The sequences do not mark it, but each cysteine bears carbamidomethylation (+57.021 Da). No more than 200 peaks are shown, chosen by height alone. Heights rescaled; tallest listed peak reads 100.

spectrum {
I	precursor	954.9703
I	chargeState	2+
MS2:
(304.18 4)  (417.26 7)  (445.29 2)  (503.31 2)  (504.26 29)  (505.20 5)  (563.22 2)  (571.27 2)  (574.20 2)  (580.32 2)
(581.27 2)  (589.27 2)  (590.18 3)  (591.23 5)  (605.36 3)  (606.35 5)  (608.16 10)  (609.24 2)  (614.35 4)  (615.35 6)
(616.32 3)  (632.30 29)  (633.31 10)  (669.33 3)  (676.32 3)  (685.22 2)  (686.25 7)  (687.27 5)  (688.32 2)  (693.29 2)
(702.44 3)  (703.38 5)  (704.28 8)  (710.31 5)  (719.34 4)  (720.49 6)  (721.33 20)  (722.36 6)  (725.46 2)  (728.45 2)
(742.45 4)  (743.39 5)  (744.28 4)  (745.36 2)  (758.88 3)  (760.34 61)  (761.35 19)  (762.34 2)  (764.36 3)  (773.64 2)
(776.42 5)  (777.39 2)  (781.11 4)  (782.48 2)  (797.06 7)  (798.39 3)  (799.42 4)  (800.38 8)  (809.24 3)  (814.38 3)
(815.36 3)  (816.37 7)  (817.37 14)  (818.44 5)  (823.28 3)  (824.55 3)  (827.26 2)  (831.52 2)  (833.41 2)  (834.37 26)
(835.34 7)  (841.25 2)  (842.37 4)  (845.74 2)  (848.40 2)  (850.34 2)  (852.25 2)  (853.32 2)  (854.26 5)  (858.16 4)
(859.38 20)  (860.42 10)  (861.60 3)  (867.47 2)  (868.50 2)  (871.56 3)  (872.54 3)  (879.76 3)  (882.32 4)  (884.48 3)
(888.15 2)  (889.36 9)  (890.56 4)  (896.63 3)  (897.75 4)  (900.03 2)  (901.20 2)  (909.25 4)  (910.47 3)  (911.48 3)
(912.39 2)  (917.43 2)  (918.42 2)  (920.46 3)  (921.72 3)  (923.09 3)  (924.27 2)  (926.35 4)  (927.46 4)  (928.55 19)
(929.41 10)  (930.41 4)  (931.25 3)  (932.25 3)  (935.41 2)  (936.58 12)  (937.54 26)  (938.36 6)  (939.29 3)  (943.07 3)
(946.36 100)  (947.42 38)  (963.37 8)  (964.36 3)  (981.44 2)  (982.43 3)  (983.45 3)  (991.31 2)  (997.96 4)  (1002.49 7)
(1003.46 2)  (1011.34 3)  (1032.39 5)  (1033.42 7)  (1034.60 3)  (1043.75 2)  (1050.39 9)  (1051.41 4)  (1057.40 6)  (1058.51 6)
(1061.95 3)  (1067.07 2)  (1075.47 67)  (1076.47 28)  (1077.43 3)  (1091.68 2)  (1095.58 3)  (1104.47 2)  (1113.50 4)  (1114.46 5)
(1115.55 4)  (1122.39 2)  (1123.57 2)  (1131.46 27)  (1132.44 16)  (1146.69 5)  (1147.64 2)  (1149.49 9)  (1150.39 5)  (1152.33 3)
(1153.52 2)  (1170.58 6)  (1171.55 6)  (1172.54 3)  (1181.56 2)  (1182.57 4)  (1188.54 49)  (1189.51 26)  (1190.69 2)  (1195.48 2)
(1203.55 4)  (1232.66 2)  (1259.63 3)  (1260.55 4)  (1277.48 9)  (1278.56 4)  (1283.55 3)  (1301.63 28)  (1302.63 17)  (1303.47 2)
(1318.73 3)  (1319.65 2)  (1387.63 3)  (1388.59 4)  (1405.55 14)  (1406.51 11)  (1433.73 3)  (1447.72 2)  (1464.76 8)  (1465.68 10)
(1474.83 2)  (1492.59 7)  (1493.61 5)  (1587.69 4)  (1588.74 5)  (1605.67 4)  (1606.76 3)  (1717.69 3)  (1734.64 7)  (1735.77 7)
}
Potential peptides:
  DSNQYLLESVQQSLER, probability 0.99
Calculated monoisotopic mass: 1907.9225 Da; Matched intensity: 50%; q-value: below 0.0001; Residues whose order the peaks leave open: D1-Y5, E15-R16
Explained peaks: 1075.47 y9, 760.34 y6, 1188.54 y10, 504.26 y4, 632.30 y5, 1076.47 y9 iso1, 1301.63 y11, 1131.46 b10-18, 834.37 b7, 1189.51 y10 iso1, 721.33 b6, 859.38 y7, 761.35 y6 iso1, 1302.63 y11 iso1, 817.37 b7-17, 1405.55 b12, 1406.51 b12 iso1, 860.42 y7 iso1, 608.16 b5, 633.31 y5 iso1, 1149.49 b10, 1050.39 b9, 1277.48 b11, 704.28 b6-17, 963.37 b8, 1033.42 b9-17, 1492.59 b13, 816.37 b7-18, 835.34 b7 iso1, 1171.55 y10-17, 1170.58 y10-18, 722.36 b6 iso1, 1150.39 b10 iso1, 505.20 y4 iso1, 1032.39 b9-18, 818.44 b7-17 iso1, 591.23 b5-17, 1493.61 b13 iso1, 1587.69 b14-18, 1605.67 b14, 842.37 y7-17, 304.18 y2, 1388.59 b12-17, 1051.41 b9 iso1, 1278.56 b11 iso1, 1260.55 b11-17, 1387.63 b12-18, 1034.60 b9-17 iso1, 1172.54 y10-17 iso1, 1717.69 b15-17, 1606.76 b14 iso1, 964.36 b8 iso1, 590.18 b5-18, 609.24 b5 iso1, 1447.72 y12-17

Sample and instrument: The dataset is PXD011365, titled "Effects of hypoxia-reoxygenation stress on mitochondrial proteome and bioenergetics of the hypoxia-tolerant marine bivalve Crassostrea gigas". The origin of the sample is Magallana gigas. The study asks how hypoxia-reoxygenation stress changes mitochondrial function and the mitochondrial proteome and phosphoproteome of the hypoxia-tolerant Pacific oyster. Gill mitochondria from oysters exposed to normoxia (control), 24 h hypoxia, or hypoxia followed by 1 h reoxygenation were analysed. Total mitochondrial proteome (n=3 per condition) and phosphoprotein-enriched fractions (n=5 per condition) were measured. Sample conditions: material: gill mitochondria; extract: phosphoprotein-enriched mitochondrial proteins. Proteolysis was carried out with trypsin. Fragment masses are of low resolution, good to about 0.5 m/z.